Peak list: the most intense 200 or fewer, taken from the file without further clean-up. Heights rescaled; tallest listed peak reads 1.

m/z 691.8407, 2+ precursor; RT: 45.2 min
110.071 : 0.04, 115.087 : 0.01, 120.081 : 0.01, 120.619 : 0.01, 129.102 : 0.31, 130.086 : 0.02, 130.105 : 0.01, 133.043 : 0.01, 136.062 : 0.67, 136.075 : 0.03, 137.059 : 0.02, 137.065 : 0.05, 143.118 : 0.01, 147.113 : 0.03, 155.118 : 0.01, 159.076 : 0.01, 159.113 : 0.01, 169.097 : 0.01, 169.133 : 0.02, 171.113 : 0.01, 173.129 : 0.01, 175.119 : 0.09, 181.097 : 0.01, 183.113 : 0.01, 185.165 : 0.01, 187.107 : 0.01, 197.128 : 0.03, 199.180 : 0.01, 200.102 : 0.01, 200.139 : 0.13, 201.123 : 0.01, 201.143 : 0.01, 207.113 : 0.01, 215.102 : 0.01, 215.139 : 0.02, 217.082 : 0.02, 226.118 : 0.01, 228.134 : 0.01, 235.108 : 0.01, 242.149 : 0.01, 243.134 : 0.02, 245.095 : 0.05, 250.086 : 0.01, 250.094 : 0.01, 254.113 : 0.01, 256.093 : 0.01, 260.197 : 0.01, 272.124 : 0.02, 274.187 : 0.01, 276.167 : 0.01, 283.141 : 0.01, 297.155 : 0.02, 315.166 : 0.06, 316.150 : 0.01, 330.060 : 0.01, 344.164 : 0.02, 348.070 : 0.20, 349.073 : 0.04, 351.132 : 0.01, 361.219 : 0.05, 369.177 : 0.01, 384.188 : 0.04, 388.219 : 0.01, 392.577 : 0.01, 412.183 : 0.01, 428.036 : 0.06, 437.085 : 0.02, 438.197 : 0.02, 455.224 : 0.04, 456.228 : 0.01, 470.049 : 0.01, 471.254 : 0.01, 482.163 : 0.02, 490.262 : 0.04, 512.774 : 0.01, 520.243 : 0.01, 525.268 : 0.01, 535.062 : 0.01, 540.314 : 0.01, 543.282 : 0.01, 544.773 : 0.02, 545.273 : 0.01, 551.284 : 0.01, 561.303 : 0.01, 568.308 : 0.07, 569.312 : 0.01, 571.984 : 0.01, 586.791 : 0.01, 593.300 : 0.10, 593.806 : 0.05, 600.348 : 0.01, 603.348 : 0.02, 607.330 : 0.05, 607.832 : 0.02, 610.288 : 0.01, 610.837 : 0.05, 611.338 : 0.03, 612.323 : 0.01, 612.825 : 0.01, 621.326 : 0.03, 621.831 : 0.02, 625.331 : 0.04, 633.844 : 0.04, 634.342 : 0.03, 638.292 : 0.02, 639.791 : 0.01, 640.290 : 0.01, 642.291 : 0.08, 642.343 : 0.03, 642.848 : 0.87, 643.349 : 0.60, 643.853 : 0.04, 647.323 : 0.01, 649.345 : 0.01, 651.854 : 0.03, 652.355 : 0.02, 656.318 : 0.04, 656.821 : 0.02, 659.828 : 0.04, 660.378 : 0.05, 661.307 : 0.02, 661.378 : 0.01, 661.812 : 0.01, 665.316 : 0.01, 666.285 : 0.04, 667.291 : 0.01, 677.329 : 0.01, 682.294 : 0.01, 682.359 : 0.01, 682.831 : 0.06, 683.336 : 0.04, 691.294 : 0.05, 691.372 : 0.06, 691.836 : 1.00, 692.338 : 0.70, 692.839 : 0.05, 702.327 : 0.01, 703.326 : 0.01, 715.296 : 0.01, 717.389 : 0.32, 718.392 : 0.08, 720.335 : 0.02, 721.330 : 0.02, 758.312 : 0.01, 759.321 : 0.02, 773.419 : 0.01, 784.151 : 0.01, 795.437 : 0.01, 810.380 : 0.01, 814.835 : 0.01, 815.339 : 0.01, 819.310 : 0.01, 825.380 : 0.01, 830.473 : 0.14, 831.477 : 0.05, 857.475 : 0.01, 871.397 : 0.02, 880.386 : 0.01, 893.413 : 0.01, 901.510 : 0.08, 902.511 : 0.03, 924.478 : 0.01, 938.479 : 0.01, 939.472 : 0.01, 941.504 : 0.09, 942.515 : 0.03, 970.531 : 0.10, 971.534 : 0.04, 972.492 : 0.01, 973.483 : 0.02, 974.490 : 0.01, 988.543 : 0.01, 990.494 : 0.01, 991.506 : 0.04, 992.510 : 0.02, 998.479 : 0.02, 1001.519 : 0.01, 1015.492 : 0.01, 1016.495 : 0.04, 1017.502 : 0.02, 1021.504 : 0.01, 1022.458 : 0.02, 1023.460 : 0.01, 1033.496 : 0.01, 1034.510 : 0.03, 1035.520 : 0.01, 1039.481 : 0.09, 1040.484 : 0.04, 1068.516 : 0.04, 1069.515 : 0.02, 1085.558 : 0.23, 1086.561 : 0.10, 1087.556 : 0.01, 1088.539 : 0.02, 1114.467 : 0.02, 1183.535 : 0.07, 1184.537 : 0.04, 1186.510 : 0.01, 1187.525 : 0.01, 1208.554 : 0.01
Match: AKDS[+79.9663]ALGGIESVR, secure, 99%
Modifications: phosphorylation on S4 | Precursor error: +4.8 ppm | Intensity explained: 60% | Bond coverage: 11 of 12 | Protein: UPF0339 protein PA0329 (PA0329, Q9I6G2) | Location: 35-47 | Precursor neutral mass: 1381.667 Da | Order taken from the database: none
Annotation: 143.118 int. LG-CO, 159.113 int. SV-CO, 169.097 int. SV-H2O, 171.113 int. LG, 175.119 y1, 183.113 b2-NH3, 187.107 int. SV, 200.139 b2, 201.143 b2 isotope, 215.139 int. IE-CO, 217.082 int. ES, 228.134 int. LGG, 242.149 int. ALG, 243.134 int. IE, 274.187 y2, 297.155 b3-H2O, 315.166 b3, 316.150 int. ESV, 361.219 y3, 384.188 b4-H3PO4, 455.224 b5-H3PO4, 456.228 b5-H3PO4 isotope, 482.163 b4, 490.262 y4, 543.282 y11-H3PO4++, 568.308 b6-H3PO4, 569.312 b6-H3PO4 isotope, 603.348 y5, 607.330 y12-H3PO4++, 607.832 y12-H3PO4++ isotope, 625.331 b7-H3PO4, 638.292 a6, 642.848 precursor-H3PO4++, 643.349 precursor-H3PO4++ isotope, 643.853 precursor-H3PO4++ 2nd isotope, 656.318 y12++, 656.821 y12++ isotope, 666.285 b6, 667.291 b6 isotope, 682.831 precursor-H2O++, 683.336 precursor-H2O++ isotope, 691.836 precursor++, 692.338 precursor++ isotope, 692.839 precursor++ 2nd isotope, 717.389 y7, 718.392 y7 isotope, 795.437 b9-H3PO4, 830.473 y8, 831.477 y8 isotope, 893.413 b9, 901.510 y9, 902.511 y9 isotope, 924.478 b10-H3PO4, 970.531 y10-H3PO4, 971.534 y10-H3PO4 isotope, 1022.458 b10, 1023.460 b10 isotope, 1068.516 y10, 1069.515 y10 isotope, 1085.558 y11-H3PO4, 1086.561 y11-H3PO4 isotope, 1087.556 y11-H3PO4 2nd isotope, 1183.535 y11, 1184.537 y11 isotope, 1208.554 b12

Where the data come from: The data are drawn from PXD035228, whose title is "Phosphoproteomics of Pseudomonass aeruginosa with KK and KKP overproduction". Organism(s): Pseudomonas aeruginosa PAO1. Sample conditions: strain: PAO1; genotype: overexpression of pfkA-pfkB-pfpC (KKP) from pHERD20T; treatment: L-arabinose induction; medium: LB with ampicillin. Digestion: trypsin. MS/MS on Q Exactive HF, fragmentation by HCD.